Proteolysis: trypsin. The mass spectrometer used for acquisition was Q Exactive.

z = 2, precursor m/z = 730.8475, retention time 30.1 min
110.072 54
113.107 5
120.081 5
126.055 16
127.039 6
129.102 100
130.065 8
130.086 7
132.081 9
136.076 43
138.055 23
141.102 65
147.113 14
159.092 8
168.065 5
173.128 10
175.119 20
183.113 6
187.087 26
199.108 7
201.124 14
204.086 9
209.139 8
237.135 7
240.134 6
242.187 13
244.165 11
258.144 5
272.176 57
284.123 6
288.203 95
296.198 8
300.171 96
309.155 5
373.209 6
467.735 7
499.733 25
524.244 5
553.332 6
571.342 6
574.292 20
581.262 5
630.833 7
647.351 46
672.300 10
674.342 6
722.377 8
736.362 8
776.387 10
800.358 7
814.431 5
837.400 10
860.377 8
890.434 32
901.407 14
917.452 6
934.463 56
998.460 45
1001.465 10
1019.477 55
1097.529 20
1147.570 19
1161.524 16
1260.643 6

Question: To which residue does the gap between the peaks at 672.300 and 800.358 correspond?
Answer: They sit 128.058 apart, and that matches glutamine (Q) (residue mass 128.059).

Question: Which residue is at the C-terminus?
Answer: It is lysine (K).

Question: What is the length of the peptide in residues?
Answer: It contains 11 residues.

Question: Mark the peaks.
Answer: y1-H2O (129.102); y1-NH3 (130.086); imm. Y (136.076); y1 (147.113); imm. W (159.092); a2 (272.176); b2 (300.171); y8-CH4SO++ (467.735); y8++ (499.733); y9++ (581.262); y5 (672.300); y6-CH4SO (736.362); y6 (800.358); y7 (901.407); y8-CH4SO (934.463); y8 (998.460); y9-CH4SO (1097.529); y9 (1161.524)

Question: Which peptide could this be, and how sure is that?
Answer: LWYPTQNM(ox)YTK 99%

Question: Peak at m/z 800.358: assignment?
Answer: That's y6 at m/z 800.358, in other words the last 6 residues (QNMYTK), charge 1+.

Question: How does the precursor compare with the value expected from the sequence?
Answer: With a calculated m/z of 730.8476, the error comes to -0.1 ppm.

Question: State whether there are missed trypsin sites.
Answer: No missed cleavages.

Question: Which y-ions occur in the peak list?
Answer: y1, y5, y6, y7, y8 and y9.